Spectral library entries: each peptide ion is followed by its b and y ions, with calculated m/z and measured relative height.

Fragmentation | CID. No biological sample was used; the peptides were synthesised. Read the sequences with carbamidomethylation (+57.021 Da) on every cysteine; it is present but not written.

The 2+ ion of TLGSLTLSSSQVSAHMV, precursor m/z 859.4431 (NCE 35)
249.127	1	y(2)+
272.160	1	b(3)+
359.193	2	b(4)+
386.186	10	y(3)+
457.223	6	y(4)+
472.277	6	b(5)+
473.227	1	y(9)++
544.255	43	y(5)+
573.285	5	y(11)++
573.324	5	b(6)+
623.808	4	y(12)++
643.323	23	y(6)+
680.350	3	y(13)++
686.408	14	b(7)+
723.867	6	y(14)++
735.383	17	b(15)++
752.377	14	y(15)++
771.382	19	y(7)+
773.440	11	b(8)+
800.904	18	b(16)++
808.919	5	y(16)++
945.446	50	y(9)+
947.504	4	b(10)+
1032.478	100	y(10)+
1075.563	9	b(11)+
1145.562	41	y(11)+
1174.631	34	b(12)+
1246.610	47	y(12)+
1261.663	7	b(13)+
1332.701	6	b(14)+
1359.694	9	y(13)+
1446.726	1	y(14)+
1503.747	7	y(15)+
1600.800	1	b(16)+

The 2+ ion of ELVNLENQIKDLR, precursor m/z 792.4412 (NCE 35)
243.134	4	b(2)+
288.203	99	y(2)+
342.202	2	b(3)+
403.230	22	y(3)+
443.759	1	y(7)++
456.245	4	b(4)+
508.280	1	y(8)++
531.325	18	y(4)+
564.822	7	y(9)++
569.329	6	b(5)+
591.330	1	b(10)++
621.844	40	y(10)++
644.409	16	y(5)+
648.843	1	b(11)++
671.378	43	y(11)++
698.372	5	b(6)+
705.385	1	b(12)++
772.468	12	y(6)+
812.415	2	b(7)+
886.510	53	y(7)+
940.473	5	b(8)+
1015.553	65	y(8)+
1053.557	8	b(9)+
1128.637	22	y(9)+
1181.652	3	b(10)+
1242.680	27	y(10)+
1296.679	100	b(11)+
1341.749	5	y(11)+
1409.763	7	b(12)+
1454.833	1	y(12)+

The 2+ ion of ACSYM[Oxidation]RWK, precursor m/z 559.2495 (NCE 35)
232.075	37	b(2)+
318.668	9	y(4)++
319.107	9	b(3)+
333.192	14	y(2)+
400.200	8	y(5)++
443.716	59	y(6)++
482.170	19	b(4)+
486.197	10	b(7)++
489.293	32	y(3)+
523.731	66	y(7)++
629.206	3	b(5)+
636.329	20	y(4)+
785.307	21	b(6)+
799.392	35	y(5)+
886.424	100	y(6)+
971.386	38	b(7)+
1046.455	2	y(7)+

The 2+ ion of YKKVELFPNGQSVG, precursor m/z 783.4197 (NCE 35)
262.140	1	y(3)+
292.166	4	b(2)+
390.198	1	y(4)+
420.261	3	b(3)+
447.220	1	y(5)+
503.292	1	b(8)++
519.329	7	b(4)+
560.313	1	b(9)++
561.263	3	y(6)+
648.372	13	b(5)+
652.854	12	b(11)++
658.315	90	y(7)+
696.370	14	b(12)++
701.888	4	y(13)++
745.904	87	b(13)++
761.456	44	b(6)+
805.384	39	y(8)+
908.524	100	b(7)+
918.468	9	y(9)+
1005.577	4	b(8)+
1047.510	6	y(10)+
1119.620	5	b(9)+
1146.579	4	y(11)+
1176.641	2	b(10)+
1274.674	10	y(12)+
1304.700	5	b(11)+
1391.732	1	b(12)+
1402.769	1	y(13)+

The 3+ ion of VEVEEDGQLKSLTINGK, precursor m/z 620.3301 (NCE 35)
204.134	1	y(2)+
216.134	1	y(4)++
229.118	10	b(2)+
318.177	1	y(3)+
323.200	1	y(6)++
328.187	2	b(3)+
430.764	1	y(8)++
431.261	1	y(4)+
457.229	1	b(4)+
487.306	1	y(9)++
532.309	2	y(5)+
551.335	1	y(10)++
564.283	1	b(10)++
579.846	4	y(11)++
586.272	1	b(5)+
607.799	1	b(11)++
637.359	4	y(12)++
645.393	1	y(6)+
664.341	1	b(12)++
701.880	8	y(13)++
732.425	2	y(7)+
758.320	1	b(7)+
766.402	25	y(14)++
771.406	1	b(14)++
815.936	100	y(15)++
828.428	1	b(15)++
860.520	1	y(8)+
880.457	9	y(16)++
886.379	1	b(8)+
973.604	1	y(9)+
999.463	1	b(9)+
1101.663	1	y(10)+
1127.558	1	b(10)+
1158.684	1	y(11)+
1214.590	1	b(11)+

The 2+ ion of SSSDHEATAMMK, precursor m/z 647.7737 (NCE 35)
262.103	2	b(3)+
278.153	30	y(2)+
322.120	3	b(6)++
377.130	5	b(4)+
391.183	1	y(7)++
409.194	23	y(3)+
443.680	3	b(9)++
459.712	82	y(8)++
480.231	23	y(4)+
509.201	3	b(10)++
514.189	33	b(5)+
517.226	22	y(9)++
560.742	100	y(10)++
581.279	33	y(5)+
604.258	33	y(11)++
643.232	5	b(6)+
652.316	17	y(6)+
714.269	23	b(7)+
781.358	80	y(7)+
815.317	16	b(8)+
886.354	42	b(9)+
918.417	51	y(8)+
1017.394	83	b(10)+
1033.444	16	y(9)+
1120.476	19	y(10)+
1148.435	59	b(11)+
1207.508	1	y(11)+